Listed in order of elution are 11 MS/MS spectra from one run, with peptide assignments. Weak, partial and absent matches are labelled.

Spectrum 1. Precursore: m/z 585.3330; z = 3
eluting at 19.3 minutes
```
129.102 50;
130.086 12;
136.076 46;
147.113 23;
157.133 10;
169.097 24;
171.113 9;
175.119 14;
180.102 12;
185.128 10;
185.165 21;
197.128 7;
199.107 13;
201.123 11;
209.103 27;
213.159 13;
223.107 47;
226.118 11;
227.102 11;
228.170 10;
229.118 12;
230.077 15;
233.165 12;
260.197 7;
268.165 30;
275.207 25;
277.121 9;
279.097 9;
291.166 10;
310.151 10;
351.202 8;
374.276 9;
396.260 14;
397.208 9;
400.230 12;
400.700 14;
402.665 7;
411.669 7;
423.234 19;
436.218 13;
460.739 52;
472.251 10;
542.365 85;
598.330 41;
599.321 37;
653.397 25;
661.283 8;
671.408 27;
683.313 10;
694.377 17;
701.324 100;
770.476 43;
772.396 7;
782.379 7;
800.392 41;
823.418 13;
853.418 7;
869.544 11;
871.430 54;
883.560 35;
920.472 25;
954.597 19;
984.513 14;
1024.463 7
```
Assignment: none found
Neutral mass: 1752.977 Da

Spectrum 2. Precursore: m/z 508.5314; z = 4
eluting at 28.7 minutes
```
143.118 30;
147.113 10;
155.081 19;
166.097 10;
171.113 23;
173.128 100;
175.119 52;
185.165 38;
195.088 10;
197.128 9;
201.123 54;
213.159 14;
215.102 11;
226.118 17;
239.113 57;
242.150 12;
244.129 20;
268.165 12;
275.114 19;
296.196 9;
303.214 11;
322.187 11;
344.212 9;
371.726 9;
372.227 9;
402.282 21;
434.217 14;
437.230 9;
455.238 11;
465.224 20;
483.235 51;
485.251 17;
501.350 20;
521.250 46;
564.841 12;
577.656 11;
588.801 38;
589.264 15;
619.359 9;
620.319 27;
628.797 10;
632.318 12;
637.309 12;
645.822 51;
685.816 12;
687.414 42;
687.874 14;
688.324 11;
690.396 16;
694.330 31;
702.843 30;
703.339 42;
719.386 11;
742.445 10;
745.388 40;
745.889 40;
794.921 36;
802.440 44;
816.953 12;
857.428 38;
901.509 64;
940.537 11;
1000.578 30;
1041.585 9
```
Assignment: GALSLVDMDKVVDGEVVKR as its M+1 isotope, probability 99%
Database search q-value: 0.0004
Source protein: Polyferredoxin protein MvhB (mvhB, Q50784)
Neutral mass: 2030.096 Da (M+1 peak)
Fragment ions: 901.509 y8 | 175.119 y1 | 802.440 y7 | 687.414 y6 | 745.889 y13(2+) 13C | 745.388 y13(2+) | 794.921 y14(2+) | 1000.578 y9 | 402.282 y3 | 501.350 y4 | 687.874 y12(2+) | 564.841 y10(2+) | 242.150 b3 | 303.214 y2 | 344.212 y6(2+)

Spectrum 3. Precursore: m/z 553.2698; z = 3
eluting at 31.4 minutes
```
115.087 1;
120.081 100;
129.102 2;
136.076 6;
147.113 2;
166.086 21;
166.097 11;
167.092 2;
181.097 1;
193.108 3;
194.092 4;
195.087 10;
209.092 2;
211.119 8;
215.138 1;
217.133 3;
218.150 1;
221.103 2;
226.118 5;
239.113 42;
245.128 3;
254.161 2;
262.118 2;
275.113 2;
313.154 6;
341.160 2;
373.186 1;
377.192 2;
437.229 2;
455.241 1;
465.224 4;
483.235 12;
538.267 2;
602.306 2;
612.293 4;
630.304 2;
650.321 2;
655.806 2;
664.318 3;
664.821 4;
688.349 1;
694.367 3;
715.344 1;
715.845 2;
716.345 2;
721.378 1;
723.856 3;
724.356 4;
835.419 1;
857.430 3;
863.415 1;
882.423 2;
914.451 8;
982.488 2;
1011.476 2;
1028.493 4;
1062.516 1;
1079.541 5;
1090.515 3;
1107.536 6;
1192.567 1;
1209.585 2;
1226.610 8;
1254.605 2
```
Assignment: HTPFFNGYRPQFF, probability 99%
Precursor mass error: +2.3 ppm
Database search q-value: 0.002
Source protein: Elongation factor Tu (tuf, L7VVM9)
Neutral mass: 1656.788 Da
Fragment ions: 120.081 immonium F | 239.113 b2 | 166.086 y1 | 483.235 b4 | 914.451 y7 | 211.119 a2 | 313.154 y2 | 136.076 immonium Y | 226.118 int. PQ | 612.293 b5-18 | 465.224 b4-18 | 1028.493 y8 | 664.821 b11-18(2+) 13C | 664.318 b11-18(2+) | 217.133 int. PF-28 | 245.128 int. PF | 694.367 y5 | 857.430 y6 | 602.306 a5 | 630.304 b5 | 221.103 b2-18 | 254.161 int. RP | 538.267 y4 | 377.192 int. GYR | 1011.476 y8-17 | 262.118 int. FN | 455.241 a4 | 373.186 int. PQF

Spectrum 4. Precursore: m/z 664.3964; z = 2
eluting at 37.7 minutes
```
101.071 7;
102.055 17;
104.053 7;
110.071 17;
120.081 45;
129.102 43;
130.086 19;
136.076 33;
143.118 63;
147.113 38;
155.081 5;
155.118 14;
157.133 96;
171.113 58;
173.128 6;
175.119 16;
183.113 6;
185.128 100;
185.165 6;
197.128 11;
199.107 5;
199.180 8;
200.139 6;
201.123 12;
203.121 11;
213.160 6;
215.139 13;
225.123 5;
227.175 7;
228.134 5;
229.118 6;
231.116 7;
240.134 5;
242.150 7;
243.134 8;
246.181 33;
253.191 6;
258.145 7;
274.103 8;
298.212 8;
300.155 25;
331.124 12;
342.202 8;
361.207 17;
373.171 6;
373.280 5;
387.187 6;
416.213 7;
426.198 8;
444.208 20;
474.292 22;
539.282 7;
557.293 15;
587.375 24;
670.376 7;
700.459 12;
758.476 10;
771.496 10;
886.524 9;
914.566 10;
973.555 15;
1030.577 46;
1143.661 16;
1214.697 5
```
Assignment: no reliable match
Neutral mass: 1326.778 Da

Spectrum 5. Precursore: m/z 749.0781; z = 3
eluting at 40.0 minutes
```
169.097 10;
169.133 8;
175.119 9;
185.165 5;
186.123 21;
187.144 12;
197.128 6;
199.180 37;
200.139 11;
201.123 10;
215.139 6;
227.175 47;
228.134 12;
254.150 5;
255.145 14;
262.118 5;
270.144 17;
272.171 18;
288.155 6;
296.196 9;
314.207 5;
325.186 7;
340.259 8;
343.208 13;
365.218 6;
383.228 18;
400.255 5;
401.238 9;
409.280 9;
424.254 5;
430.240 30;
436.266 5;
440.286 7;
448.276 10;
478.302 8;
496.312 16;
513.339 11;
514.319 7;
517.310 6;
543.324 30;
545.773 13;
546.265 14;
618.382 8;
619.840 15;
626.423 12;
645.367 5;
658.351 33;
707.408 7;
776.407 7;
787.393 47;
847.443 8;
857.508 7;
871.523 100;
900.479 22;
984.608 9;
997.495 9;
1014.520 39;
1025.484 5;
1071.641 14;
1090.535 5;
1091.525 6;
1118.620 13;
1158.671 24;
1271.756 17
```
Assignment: TIK(cam)LISGSFGGINLEDISAPR, probability 90%
Precursor mass error: +0.5 ppm
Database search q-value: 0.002
Source protein: Malic protein NAD-binding protein (Cthe_0344, A3DCA3)
Neutral mass: 2244.212 Da
Fragment ions: 227.175 int. LI | 787.393 y7 | 1014.520 y9 | 199.180 int. LI-28 | 658.351 y6 | 430.240 y4 | 543.324 y5 | 900.479 y8 | 272.171 y2 | 383.228 b3-17 | 496.312 b4-17 | 255.145 y2-17 | 343.208 y3 | 1118.620 b11 | 187.144 a2 | 228.134 int. IN | 626.423 b5 | 513.339 b4 | 200.139 int. IN-28 | 169.097 int. AP | 201.123 int. IS | 997.495 y9-17 | 296.196 int. LIS-18 | 175.119 y1 | 857.508 b8 | 215.139 b2 | 197.128 b2-18 | 314.207 int. LIS | 262.118 int. FGG | 400.255 b3

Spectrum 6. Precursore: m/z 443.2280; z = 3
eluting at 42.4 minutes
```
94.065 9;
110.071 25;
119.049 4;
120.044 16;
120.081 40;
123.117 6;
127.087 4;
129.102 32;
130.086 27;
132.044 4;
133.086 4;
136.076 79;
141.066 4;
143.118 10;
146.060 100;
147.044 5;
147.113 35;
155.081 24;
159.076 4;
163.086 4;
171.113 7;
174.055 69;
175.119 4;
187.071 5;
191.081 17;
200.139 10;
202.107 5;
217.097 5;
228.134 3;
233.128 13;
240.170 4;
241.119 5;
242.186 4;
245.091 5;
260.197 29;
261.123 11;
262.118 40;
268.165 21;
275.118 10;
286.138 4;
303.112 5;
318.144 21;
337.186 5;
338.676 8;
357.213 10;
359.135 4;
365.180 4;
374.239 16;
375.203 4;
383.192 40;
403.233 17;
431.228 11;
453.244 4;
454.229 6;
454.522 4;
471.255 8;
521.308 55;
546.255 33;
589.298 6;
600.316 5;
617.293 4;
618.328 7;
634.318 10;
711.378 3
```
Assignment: YPGLDAW(kyn)FNLK, probability 90%
Precursor mass error: +1.0 ppm
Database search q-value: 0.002
Source protein: Enolase (eno, A3DBQ5)
Neutral mass: 1326.662 Da
Fragment ions: 136.076 immonium Y | 521.308 y4 | 383.192 int. PGLD | 120.081 immonium F | 147.113 y1 | 546.255 b5 | 129.102 y1-18 | 260.197 y2 | 130.086 y1-17 | 318.144 b3 | 268.165 int. PGL | 403.233 a4 | 374.239 y3 | 233.128 a2 | 261.123 b2 | 431.228 b4 | 357.213 y3-17 | 589.298 a6 | 454.229 int. PGLDA | 617.293 b6 | 375.203 int. FNL | 242.186 y2-18 | 286.138 int. GLD | 711.378 y5

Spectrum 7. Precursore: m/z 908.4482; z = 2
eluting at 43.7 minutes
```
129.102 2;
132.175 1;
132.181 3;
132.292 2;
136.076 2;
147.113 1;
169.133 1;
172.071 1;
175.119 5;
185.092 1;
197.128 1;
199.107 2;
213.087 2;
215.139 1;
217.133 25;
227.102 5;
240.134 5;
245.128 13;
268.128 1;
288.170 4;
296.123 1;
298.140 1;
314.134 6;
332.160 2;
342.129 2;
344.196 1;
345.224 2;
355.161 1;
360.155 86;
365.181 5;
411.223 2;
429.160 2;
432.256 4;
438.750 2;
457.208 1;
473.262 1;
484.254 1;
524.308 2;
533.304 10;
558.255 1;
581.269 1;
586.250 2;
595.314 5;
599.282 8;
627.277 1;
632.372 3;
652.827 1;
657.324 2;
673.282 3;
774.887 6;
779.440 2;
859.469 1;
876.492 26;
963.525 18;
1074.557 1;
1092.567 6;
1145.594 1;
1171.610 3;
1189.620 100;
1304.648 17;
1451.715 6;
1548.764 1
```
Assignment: N(-nh3)GIPFDPESPFVTSGIR, probability 55%
Neutral mass: 1814.882 Da
Fragment ions: 1189.620 y11 | 360.155 int. PFD | 876.492 y8 | 217.133 int. PF-28 | 963.525 y9 | 1304.648 y12 | 245.128 int. PF | 533.304 y5 | 599.282 a6 | 1451.715 y13 | 314.134 int. PES | 774.887 y14(2+) | 1092.567 y10 | 227.102 int. PE | 365.181 b4 | 595.314 y11(2+) | 175.119 y1 | 240.134 a3 | 432.256 y4 | 632.372 y6 | 1171.610 y11-18 | 673.282 int. PFDPES | 199.107 int. PE-28 | 342.129 int. DPE | 332.160 int. SPF | 438.750 y8(2+) | 213.087 int. DP | 345.224 y3 | 586.250 int. PFDPE | 779.440 y7 | 657.324 int. PESPFV | 429.160 int. DPES | 185.092 int. SP | 627.277 b6 | 558.255 int. PESPF | 859.469 y8-17 | 1548.764 y14 | 296.123 int. PES-18 | 457.208 int. PFDP | 344.196 int. PFV | 652.827 y12(2+) | 1074.557 y10-18 | 473.262 y9-18(2+) | 268.128 b3

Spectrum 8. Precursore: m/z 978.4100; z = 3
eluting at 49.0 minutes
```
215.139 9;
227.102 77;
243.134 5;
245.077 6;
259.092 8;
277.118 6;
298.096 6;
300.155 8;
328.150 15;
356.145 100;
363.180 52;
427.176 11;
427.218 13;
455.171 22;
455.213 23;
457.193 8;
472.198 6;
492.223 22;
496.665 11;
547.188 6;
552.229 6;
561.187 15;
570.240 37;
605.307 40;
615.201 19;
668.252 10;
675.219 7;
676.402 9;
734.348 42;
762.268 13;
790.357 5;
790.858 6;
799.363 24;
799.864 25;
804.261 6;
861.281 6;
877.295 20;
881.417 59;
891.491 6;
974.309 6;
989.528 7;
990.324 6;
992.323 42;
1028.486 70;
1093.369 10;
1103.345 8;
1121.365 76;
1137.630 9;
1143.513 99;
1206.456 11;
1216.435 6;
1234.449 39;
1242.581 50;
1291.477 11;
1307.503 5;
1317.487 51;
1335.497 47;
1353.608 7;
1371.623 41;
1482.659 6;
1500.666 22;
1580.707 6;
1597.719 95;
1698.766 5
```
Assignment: MGEHC(cam)FDDELTPEEVDFFELEGMR as its M+1 isotope, probability 99%
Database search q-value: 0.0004
Source protein: Beta-lactamase domain protein (Cthe_1485, A3DFI5)
Neutral mass: 2932.208 Da (M+1 peak)
Fragment ions: 356.145 int. PEE | 1143.513 y9 | 1597.719 y13 | 227.102 int. PE | 1121.365 b9 | 1028.486 y8 | 881.417 y7 | 363.180 y3 | 1317.487 b11-18 | 1242.581 y10 | 1335.497 b11 | 734.348 y6 | 992.323 b8 | 1371.623 y11 | 605.307 y5 | 1234.449 b10 | 570.240 int. PEEVD | 799.864 y13(2+) 13C | 799.363 y13(2+) | 455.213 int. PEEV | 1500.666 y12 | 455.171 b4 | 492.223 y4 | 877.295 b7 | 615.201 b5 | 561.187 b9(2+) | 328.150 int. TPE | 762.268 b6 | 427.176 a4 | 1206.456 a10 | 496.665 b8(2+) | 1093.369 a9 | 668.252 b11(2+) | 215.139 int. LT | 259.092 int. EE | 457.193 int. TPEE | 300.155 int. LEG | 1103.345 b9-18 | 1353.608 y11-18 | 245.077 int. DE | 790.858 y13-18(2+) 13C | 277.118 int. FE | 298.096 int. HC(cam) | 1216.435 b10-18 | 1482.659 y12-18 | 974.309 b8-18 | 790.357 y13-18(2+) | 243.134 int. EL | 1698.766 y14 | 1307.503 a11

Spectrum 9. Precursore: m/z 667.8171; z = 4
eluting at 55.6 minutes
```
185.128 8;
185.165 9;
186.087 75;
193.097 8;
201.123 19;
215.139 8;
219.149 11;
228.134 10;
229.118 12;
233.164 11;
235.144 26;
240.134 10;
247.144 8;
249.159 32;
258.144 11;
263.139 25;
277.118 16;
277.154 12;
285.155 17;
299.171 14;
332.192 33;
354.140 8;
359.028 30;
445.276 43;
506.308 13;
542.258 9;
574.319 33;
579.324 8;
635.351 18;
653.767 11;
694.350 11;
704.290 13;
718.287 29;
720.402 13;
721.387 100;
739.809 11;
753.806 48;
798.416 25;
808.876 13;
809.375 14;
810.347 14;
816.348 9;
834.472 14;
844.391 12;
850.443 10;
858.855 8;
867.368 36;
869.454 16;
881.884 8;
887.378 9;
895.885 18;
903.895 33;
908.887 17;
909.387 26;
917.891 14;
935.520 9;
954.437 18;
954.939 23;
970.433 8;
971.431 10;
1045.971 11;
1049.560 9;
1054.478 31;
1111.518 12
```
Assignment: GQVYIAEGYASEEAINTLFELGQK, carrying a calcium ion in place of two protons (+37.947 Da) at an undetermined site, probability 90%
Source protein: 5,10-methenyltetrahydromethanopterin hydrogenase (hmd, Q50758)
Neutral mass: 2667.239 Da
Fragment ions: 721.387 y6 | 186.087 b2 | 445.276 y4 | 574.319 y5 | 332.192 y3 | 1054.478 y19(2+) | 954.939 y17(2+) 13C | 954.437 y17(2+) | 285.155 b3 | 834.472 y7 | 809.375 y14(2+) 13C | 299.171 int. AIN | 808.876 y14(2+) | 844.391 y15(2+) | 258.144 y2-17 | 1045.971 y19-17(2+) | 935.520 y8 | 1049.560 y9

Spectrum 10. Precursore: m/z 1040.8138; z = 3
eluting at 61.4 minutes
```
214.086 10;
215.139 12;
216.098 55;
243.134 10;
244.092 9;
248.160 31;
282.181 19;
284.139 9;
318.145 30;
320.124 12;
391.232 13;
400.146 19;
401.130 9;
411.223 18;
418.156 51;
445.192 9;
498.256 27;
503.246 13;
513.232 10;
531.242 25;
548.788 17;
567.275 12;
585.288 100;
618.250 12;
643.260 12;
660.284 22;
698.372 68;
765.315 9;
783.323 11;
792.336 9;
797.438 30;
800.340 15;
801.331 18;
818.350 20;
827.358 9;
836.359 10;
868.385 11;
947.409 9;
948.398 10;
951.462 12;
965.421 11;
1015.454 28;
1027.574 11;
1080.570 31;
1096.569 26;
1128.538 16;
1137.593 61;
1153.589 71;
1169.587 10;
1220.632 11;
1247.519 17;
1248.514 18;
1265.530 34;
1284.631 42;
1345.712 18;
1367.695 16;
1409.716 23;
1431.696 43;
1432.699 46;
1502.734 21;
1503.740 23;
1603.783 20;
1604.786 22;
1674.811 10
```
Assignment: ELENVDSLSDYMEGQPALIFTDM(ox)NPFK as its M+1 isotope, probability 90%
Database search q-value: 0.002
Source protein: Large ribosomal subunit protein uL10 (rpl10, O27717)
Neutral mass: 3119.420 Da (M+1 peak)
Fragment ions: 585.288 b5 | 318.145 y5-17(2+) | 1015.454 y8 | 1409.716 y12 | 282.181 int. PAL | 1248.514 b11-17 | 1345.712 y12-64 | 1128.538 y9 | 391.232 y3 | 951.462 y8-64 | 215.139 a2 | 567.275 b5-18 | 868.385 y7 | 243.134 b2

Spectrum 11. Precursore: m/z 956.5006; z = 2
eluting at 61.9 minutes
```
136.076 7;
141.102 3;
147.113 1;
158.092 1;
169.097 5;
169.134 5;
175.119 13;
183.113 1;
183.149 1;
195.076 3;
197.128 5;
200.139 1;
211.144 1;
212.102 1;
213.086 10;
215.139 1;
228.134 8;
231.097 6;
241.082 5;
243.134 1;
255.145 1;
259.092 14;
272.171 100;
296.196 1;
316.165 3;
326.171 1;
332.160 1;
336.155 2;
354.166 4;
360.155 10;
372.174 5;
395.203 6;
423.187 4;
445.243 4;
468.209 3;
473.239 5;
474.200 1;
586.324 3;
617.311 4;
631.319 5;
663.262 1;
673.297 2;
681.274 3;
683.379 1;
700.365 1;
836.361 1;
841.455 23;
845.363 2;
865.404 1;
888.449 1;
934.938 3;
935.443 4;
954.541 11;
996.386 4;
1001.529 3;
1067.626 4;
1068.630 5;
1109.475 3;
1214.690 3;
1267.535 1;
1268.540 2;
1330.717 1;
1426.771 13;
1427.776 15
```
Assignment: EELNPDFILPLPFDPR, probability 99%
Precursor mass error: +4.6 ppm
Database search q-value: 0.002
Source protein: Malic protein NAD-binding protein (Cthe_0344, A3DCA3)
Neutral mass: 1910.987 Da
Fragment ions: 272.171 y2 | 841.455 y7 | 1427.776 y12 13C | 259.092 b2 | 175.119 y1 | 1426.771 y12 | 954.541 y8 | 360.155 int. PDF | 213.086 int. PD | 228.134 int. LN | 231.097 a2 | 473.239 int. PDFI | 631.319 y5 | 372.174 b3 | 241.082 b2-18 | 354.166 b3-18 | 1067.626 y9 | 586.324 int. PDFIL | 681.274 b6-17 | 468.209 b4-18 | 1214.690 y10 | 845.363 b7 | 255.145 y2-17 | 243.134 int. EL | 215.139 int. EL-28 | 158.092 y1-17 | 474.200 int. NPDF | 212.102 int. NP | 211.144 int. LP | 183.149 int. LP-28 | 683.379 int. PDFILP | 200.139 int. LN-28

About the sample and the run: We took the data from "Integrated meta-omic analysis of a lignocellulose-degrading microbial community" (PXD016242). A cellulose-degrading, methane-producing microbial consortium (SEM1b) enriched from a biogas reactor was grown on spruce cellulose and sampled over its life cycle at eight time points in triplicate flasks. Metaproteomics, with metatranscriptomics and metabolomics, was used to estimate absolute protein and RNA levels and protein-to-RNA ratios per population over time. Recorded for this sample: organism: SEM1b microbial consortium (Ruminiclostridium thermocellum, Coprothermobacter proteolyticus, Methanothermobacter thermautotrophicus and others); material: cells from culture; medium: spruce cellulose medium; time: 13 h. The enzyme used for digestion was trypsin. Instrument: Q Exactive, HCD.